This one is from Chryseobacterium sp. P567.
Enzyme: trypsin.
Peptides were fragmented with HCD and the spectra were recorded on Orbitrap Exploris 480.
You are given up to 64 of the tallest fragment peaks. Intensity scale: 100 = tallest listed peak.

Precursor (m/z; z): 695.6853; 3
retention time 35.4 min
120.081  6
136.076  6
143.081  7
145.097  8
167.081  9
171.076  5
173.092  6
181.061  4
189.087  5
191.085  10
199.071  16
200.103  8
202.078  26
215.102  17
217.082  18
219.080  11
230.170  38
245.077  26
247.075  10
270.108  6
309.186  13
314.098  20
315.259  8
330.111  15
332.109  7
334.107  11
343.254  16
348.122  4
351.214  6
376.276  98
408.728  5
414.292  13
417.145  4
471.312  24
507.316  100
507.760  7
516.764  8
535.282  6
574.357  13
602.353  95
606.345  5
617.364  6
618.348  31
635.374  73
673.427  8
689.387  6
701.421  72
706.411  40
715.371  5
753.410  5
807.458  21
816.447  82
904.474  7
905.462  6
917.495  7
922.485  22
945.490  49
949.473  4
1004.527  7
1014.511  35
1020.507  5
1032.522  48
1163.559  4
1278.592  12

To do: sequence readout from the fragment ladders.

Taking the precursor at m/z 695.6853 with its charge of 3+, we get a neutral mass of 2084.034 Da.

The y-ion series, read from the C-terminus, with a start of 19.018 (water plus a proton):
y1 376.276: +357.258 = K(+229.16)
y2 507.316: +131.040 = M
y3 635.374: +128.058 = Q
y4 706.411: +71.037 = A
y5 807.458: +101.047 = T
y6 922.485: +115.027 = D
Subtract the last y ion from the whole peptide (MH+): 1162.56 = a gap, left open

The b-ion series, read from the N-terminus, with a start of 1.007 (one proton):
b1 343.254: +342.247 = L/I with the terminal +229.16
b2 414.292: +71.038 = A
b3 471.312: +57.020 = G
b4 602.353: +131.041 = M
b5 701.421: +99.068 = V
b6 816.447: +115.026 = D
b7 945.490: +129.043 = E
b8 1032.522: +87.032 = S
b9 1163.559: +131.037 = M
b10 1278.592: +115.033 = D

The spectrum is assigned to (+229.16)-IAGMVDESMDTAQMK(+229.16), calculated mass 2084.036 Da. These steps cannot tell L from I.

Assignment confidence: 99%
Peaks accounted for: 507.316 = y2; 376.276 = y1; 602.353 = b4; 816.447 = b6; 635.374 = y3; 701.421 = b5; 945.490 = b7; 1032.522 = b8; 706.411 = y4; 230.170 = whole tag; 1014.511 = b8-H2O; 618.348 = y3-NH3; 245.077 = int(DE); 471.312 = b3; 922.485 = y6; 807.458 = y5; 314.098 = int(DES-H2O); 217.082 = int(ES); 215.102 = int(VD); 199.071 = int(ES-H2O); 343.254 = b1; 330.111 = int(ESM-H2O); 414.292 = b2; 574.357 = a4; 1278.592 = b10; 219.080 = int(SM); 334.107 = int(SMD); 191.085 = int(SM-CO); 247.075 = int(MD); 315.259 = a1; 673.427 = a5; 145.097 = int(TA-CO); 200.103 = int(AQ); 332.109 = int(DES); 917.495 = a7; 904.474 = y6-H2O; 1004.527 = a8; 905.462 = y6-NH3; 173.092 = int(TA); 617.364 = y3-H2O; 689.387 = y4-NH3; 189.087 = int(ES-CO); 1163.559 = b9; 348.122 = int(ESM)